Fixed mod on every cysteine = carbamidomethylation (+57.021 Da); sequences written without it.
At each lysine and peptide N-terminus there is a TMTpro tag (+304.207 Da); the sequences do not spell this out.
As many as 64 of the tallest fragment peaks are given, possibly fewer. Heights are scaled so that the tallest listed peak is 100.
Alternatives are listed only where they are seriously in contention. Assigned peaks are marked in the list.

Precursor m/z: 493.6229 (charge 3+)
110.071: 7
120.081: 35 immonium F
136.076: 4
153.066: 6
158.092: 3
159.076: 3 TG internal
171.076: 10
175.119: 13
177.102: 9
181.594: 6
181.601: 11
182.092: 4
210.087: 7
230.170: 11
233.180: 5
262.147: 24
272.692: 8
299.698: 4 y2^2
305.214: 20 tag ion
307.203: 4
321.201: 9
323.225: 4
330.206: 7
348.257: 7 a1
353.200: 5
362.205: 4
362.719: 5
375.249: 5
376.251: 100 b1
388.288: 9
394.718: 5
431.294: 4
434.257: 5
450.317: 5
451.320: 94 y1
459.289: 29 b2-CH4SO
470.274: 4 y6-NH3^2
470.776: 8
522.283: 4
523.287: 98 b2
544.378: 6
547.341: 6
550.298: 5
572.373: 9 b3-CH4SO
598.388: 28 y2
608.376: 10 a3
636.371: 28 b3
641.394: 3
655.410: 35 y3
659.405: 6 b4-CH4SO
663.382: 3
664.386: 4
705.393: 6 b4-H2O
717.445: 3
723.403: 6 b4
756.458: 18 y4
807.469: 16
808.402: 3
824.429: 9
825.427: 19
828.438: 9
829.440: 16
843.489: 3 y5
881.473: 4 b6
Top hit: AM(ox)LSTGFK (prob. 0.99)
Theoretical neutral mass: 1477.8460 Da
Intensity explained: 64%
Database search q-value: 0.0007
Residues the ladder does not order: none

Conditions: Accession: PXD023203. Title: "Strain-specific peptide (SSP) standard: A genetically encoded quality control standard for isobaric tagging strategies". Sample from Mus musculus. Sample details: material: liver; mixed channels: liver from 8 mouse strains (129S1/SvImJ, A/J, C57BL/6J, CAST/EiJ, NOD/ShiLtJ, NZO/HlLtJ, PWK/PhJ, WSB/EiJ). Proteolysis was carried out with trypsin. MS2 spectra: HCD, acquired on Orbitrap Eclipse.